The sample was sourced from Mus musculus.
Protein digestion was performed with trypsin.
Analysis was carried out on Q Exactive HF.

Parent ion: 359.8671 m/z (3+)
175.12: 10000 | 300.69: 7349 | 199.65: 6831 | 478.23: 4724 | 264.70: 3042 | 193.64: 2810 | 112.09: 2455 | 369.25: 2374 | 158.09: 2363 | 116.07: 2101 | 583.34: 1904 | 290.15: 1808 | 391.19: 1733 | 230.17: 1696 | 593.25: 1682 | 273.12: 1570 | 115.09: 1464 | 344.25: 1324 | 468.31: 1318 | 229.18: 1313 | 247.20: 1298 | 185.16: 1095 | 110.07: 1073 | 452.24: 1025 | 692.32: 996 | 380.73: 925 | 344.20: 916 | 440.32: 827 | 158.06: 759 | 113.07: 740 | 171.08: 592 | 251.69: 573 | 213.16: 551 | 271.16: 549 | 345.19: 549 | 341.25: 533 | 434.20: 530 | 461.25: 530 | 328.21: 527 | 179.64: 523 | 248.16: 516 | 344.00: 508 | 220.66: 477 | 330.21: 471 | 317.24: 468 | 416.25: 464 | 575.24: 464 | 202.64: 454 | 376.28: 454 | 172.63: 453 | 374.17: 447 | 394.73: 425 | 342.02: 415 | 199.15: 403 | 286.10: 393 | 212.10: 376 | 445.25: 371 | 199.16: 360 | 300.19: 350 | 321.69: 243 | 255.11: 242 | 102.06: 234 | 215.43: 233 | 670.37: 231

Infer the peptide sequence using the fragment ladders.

The precursor's neutral mass is 1076.579 Da, given m/z 359.8671 and charge 3+.

The y series is read from the C-terminus and starts from water plus a proton (19.018):
y1 175.12: +156.10 = R
y2 290.15: +115.03 = D
y3 391.19: +101.04 = T
y4 478.23: +87.04 = S
y5 593.25: +115.02 = D
y6 692.32: +99.07 = V
Difference between MH+ and the last y ion: 385.27 = R with the terminal +229.16

The matching peptide is (tmt)-RVDSTDR; 1076.578 Da is its calculated mass.

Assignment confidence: 99%
Peak identities: 112.09 (imm R-NH3) | 158.09 (y1-NH3) | 175.12 (y1) | 193.64 (b1^2+) | 230.17 (whole tag) | 273.12 (y2-NH3) | 290.15 (y2) | 300.69 (b3^2+) | 344.20 (b4^2+) | 374.17 (y3-NH3) | 391.19 (y3) | 394.73 (b5^2+) | 452.24 (b6^2+) | 468.31 (b2-NH3) | 478.23 (y4) | 575.24 (y5-H2O) | 583.34 (b3-NH3) | 593.25 (y5) | 670.37 (b4-NH3) | 692.32 (y6)